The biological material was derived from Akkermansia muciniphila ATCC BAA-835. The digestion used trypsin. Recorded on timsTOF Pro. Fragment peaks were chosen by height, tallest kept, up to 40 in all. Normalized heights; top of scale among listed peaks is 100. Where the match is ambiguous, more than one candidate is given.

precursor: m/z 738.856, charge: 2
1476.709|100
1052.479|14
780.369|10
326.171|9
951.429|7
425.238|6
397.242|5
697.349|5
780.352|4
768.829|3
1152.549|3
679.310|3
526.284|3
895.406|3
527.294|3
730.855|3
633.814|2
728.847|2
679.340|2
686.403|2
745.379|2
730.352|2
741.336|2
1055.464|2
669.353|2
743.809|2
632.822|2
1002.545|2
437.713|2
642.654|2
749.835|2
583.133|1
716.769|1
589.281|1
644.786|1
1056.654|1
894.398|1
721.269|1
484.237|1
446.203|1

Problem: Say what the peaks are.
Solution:
780.37,y6
894.40,y7 +N
951.43,y8 +G
1052.48,y9 +T
632.82,y11²⁺ +LV
326.17,b3 +PDL
425.24,b4 +V
526.28,b5 +T
697.35,b7 +GN
679.34,b7-H2O
397.24,a4
669.35,a7
730.35,prec-NH3²⁺
1476.71,prec
730.86,prec-NH3²⁺ isotope

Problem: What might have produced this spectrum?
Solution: PDLVTGNPTMFER, confident

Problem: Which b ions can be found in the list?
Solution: b3, b4, b5 and b7.

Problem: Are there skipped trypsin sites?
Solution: No missed sites.

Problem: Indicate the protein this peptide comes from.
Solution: Alpha-glucan phosphorylase (Amuc_0235, B2UMC9), residues 364 to 376.